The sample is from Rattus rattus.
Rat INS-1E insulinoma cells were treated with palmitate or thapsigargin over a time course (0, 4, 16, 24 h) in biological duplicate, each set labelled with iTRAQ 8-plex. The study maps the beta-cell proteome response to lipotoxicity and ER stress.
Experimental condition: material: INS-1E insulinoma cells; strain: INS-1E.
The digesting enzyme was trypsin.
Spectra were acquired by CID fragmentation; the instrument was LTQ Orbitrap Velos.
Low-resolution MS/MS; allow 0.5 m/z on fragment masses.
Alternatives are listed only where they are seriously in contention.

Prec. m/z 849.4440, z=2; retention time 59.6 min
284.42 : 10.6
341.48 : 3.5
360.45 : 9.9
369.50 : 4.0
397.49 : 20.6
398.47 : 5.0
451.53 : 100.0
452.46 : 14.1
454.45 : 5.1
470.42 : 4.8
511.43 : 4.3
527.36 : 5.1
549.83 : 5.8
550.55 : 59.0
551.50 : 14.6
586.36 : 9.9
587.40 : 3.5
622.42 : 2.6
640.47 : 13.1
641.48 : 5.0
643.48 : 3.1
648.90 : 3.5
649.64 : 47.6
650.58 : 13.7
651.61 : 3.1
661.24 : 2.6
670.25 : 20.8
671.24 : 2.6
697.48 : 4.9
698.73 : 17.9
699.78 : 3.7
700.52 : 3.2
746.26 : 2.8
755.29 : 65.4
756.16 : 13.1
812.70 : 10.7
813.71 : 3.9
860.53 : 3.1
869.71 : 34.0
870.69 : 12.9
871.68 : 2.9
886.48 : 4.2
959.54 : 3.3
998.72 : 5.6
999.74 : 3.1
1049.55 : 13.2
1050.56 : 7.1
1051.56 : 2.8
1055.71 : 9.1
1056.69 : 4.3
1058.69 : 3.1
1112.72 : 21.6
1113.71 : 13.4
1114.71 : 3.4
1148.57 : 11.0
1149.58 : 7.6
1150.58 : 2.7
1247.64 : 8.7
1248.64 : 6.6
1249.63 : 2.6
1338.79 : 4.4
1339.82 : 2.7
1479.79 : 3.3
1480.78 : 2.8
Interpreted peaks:
- 360.45: b3
- 451.53: y1
- 452.46: y1 M+1
- 550.55: y2
- 551.50: y2 M+1
- 586.36: b5
- 587.40: b5 M+1
- 643.48: b6
- 649.64: y3
- 650.58: y3 M+1
- 670.25: y10++
- 698.73: y11++
- 700.52: b7
- 755.29: y12++
- 812.70: y4
- 813.71: y4 M+1
- 869.71: y5
- 870.69: y5 M+1
- 886.48: b9
- 998.72: y6
- 999.74: y6 M+1
- 1049.55: b10
- 1050.56: b10 M+1
- 1055.71: y7
- 1056.69: y7 M+1
- 1112.72: y8
- 1113.71: y8 M+1
- 1148.57: b11
- 1149.58: b11 M+1
- 1247.64: b12
- 1248.64: b12 M+1
- 1338.79: y10
- 1339.82: y10 M+1
Possible peptides:
- [Acetyl]-M[Oxidation]LGPEGGEGYVVK[iTRAQ8plex], 90%
Theoretical neutral mass: 1696.8649 Da
Error: +5.0 ppm
Bonds covered: 11 of 12
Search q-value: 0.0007
Source protein: Heterogeneous nuclear ribonucleoprotein F (Hnrnpf, Q794E4)
Residues the ladder does not order: P4-E5